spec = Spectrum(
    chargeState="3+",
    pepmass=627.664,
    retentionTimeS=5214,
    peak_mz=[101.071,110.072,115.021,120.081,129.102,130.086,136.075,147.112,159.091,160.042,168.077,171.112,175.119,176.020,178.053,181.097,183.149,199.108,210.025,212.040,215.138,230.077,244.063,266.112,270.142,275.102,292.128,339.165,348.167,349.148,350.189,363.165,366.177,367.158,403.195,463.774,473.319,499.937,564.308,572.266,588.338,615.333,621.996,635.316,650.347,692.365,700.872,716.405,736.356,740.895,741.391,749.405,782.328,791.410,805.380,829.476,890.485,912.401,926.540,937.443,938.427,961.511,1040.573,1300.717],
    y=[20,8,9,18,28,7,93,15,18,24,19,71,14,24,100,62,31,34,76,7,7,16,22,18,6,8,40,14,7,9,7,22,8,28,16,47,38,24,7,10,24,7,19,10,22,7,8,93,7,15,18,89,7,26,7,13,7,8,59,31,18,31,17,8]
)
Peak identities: 147.11: y1, 473.32: y4, 588.34: y5, 716.41: y6, 829.48: y7, 926.54: y8, 463.77: y8 2+, 1040.57: y9, 564.31: y10 2+, 650.35: y12 2+, 700.87: y13 2+, 749.41: y14 2+, 129.10: y1-H2O, 130.09: y1-NH3, 350.19: y6-NH3 2+, 692.37: y13-NH3 2+, 740.90: y14-NH3 2+, 791.41: y15-NH3 2+, 168.08: b2-H2O, 266.11: b3-NH3, 366.18: b4-H2O, 367.16: b4-NH3, 635.32: b7-H2O, 736.36: b8-H2O, 937.44: b10-H2O, 938.43: b10-NH3, 101.07: a1, 622.00: precursor-NH3 3+, 171.11: int. GL, 181.10: int. PT-H2O, 199.11: int. PT, 270.14: int. PTA, 572.27: int. PTATSN, 741.39: y14-NH3 2+ isotope
Best candidate: QGPTPTATSNPIQDGLRK
ID confidence: 99%
Chemical formula: C79H133N25O28
Matched intensity: 57%
Backbone bonds with an ion: 11 of 17
Protein: Xin actin-binding repeat-containing protein 1 (XIRP1, Q702N8)
Taxon: Homo sapiens
Precursor neutral mass: 1879.970 Da
Order not shown by the fragments: Q1-T4, A7-T8, G15-R17

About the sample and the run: The study covers Homo sapiens and Mus musculus. Isolated mitochondria lysed in 4% SDS Tris buffer; 15 µg protein run on SDS-PAGE, whole lane excised, in-gel trypsin digestion, C18 desalting; LC-MS/MS on Q Exactive. Sample details: material: iPSC-derived cardiomyocytes; time: day 105 of differentiation; extract: mitochondria-enriched protein extract. Proteolytic enzyme: trypsin. The instrument in this experiment was Q Exactive.